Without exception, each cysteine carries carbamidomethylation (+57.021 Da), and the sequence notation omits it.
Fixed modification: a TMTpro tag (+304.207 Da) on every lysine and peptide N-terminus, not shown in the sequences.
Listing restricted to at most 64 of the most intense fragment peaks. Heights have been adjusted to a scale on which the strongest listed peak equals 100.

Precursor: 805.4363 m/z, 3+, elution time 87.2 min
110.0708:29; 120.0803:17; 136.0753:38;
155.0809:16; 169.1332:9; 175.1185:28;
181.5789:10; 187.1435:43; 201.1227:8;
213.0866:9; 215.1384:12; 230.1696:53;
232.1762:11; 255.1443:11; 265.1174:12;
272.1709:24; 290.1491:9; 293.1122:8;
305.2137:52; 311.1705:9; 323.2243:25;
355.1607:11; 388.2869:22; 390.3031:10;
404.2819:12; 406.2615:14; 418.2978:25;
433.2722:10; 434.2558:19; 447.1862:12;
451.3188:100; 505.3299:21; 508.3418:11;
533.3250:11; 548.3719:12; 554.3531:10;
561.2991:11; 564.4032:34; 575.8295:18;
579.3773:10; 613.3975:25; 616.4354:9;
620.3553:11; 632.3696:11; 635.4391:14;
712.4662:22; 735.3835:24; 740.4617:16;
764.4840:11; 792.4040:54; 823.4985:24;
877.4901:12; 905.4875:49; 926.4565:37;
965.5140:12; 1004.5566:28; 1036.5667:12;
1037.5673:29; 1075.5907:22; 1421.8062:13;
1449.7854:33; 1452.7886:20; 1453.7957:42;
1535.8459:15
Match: EVSDGIVAPGYEEEALK
Reliability: 99%
Elemental formula: C95[13C]14H174N20[15N]4O36
Monoisotopic mass: 2413.2874 Da
Precursor mass error: -0.1 ppm
Source protein: Bifunctional purine biosynthesis protein ATIC (Atic, Q9CWJ9)
Species: Mus musculus
Measured neutral mass: 2413.287 Da
Marked peaks:
451.3188: y1
564.4032: y2
635.4391: y3
764.4840: y4
434.2558: b1
533.3250: b2
620.3553: b3
735.3835: b4
792.4040: b5
905.4875: b6
1004.5566: b7
1075.5907: b8
406.2615: a1
505.3299: a2
877.4901: a6
447.1862: PGYE internal
136.0753: imm Y
305.2137: cleaved tag

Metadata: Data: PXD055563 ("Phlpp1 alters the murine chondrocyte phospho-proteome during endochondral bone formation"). Source species: Mus musculus. Sample details: material: chondrocytes; extract: total protein (unenriched); fraction: 02. Digest: trypsin. Instrument: Orbitrap Fusion Lumos.